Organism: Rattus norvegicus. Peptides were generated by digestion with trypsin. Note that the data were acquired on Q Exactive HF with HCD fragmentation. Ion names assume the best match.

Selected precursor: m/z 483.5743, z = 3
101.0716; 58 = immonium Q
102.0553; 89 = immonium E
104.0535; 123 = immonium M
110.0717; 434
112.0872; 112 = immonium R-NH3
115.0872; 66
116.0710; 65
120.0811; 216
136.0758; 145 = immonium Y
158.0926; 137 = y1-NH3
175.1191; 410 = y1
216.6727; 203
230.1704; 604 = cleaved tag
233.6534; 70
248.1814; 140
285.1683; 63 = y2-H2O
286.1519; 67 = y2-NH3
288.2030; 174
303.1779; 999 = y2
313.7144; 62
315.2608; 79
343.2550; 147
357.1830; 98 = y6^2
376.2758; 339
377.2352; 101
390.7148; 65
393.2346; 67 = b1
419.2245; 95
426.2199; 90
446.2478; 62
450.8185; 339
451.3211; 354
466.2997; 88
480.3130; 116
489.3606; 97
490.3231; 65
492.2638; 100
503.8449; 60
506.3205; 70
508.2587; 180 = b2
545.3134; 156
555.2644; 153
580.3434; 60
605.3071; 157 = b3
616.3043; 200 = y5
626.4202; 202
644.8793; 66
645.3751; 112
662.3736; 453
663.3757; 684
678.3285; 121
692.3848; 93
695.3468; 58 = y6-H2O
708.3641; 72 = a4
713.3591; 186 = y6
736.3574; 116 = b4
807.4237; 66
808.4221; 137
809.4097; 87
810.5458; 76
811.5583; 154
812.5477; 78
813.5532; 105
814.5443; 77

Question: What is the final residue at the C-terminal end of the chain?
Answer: That is arginine (R).

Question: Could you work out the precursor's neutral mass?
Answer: The m/z less the proton mass (1.00728), all multiplied by 3, is 1447.701 Da.

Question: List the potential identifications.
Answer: [TMT6plex]-YDPMPPESQR
Chance of being right: 99%

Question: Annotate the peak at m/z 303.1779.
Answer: m/z 303.1779 is y2: the last 2 residues (QR), charge 1+.

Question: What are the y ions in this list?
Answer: y1, y2, y5 and y6.